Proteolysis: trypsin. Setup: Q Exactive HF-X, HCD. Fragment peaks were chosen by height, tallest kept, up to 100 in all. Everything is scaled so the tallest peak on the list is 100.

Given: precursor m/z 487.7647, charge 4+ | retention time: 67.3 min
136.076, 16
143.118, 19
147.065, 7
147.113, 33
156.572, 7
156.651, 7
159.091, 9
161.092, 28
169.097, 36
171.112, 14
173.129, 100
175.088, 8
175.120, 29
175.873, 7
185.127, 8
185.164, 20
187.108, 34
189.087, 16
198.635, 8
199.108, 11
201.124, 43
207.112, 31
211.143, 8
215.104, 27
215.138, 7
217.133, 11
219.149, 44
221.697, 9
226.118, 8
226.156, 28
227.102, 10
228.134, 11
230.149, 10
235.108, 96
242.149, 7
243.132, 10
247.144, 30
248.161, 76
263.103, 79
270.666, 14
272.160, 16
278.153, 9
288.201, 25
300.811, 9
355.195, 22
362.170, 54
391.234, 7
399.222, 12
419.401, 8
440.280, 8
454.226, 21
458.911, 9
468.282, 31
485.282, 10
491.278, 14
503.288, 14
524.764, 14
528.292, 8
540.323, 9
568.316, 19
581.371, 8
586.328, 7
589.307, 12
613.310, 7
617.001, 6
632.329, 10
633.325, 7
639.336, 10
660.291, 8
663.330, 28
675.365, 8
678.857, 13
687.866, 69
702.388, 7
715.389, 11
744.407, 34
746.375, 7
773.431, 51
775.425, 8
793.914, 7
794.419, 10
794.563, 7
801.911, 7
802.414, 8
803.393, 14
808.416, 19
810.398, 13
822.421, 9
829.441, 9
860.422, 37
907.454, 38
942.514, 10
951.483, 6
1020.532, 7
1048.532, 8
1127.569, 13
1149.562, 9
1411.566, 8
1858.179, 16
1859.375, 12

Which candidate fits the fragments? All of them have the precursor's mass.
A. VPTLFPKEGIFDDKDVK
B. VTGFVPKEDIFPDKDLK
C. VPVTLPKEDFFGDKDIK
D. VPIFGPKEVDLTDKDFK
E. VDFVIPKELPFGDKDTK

The answer is VDFVIPKELPFGDKDTK, option E. Matched b and y ions by option: 4 for A, 4 for B, 4 for C, 3 for D and 16 for E.

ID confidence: 0.99
Assignments: 147.113 -> y1, 248.161 -> y2, 491.278 -> y4, 663.330 -> y6, 810.398 -> y7, 907.454 -> y8, 454.226 -> y8²⁺, 1020.532 -> y9, 1149.562 -> y10, 639.336 -> y11²⁺, 687.866 -> y12²⁺, 458.911 -> y12³⁺, 744.407 -> y13²⁺, 617.001 -> y16³⁺, 215.104 -> b2, 362.170 -> b3, 230.149 -> y2-H2O, 678.857 -> y12-H2O²⁺, 391.234 -> b7-H2O²⁺, 187.108 -> a2, 355.195 -> int(PKE), 468.282 -> int(IPKE)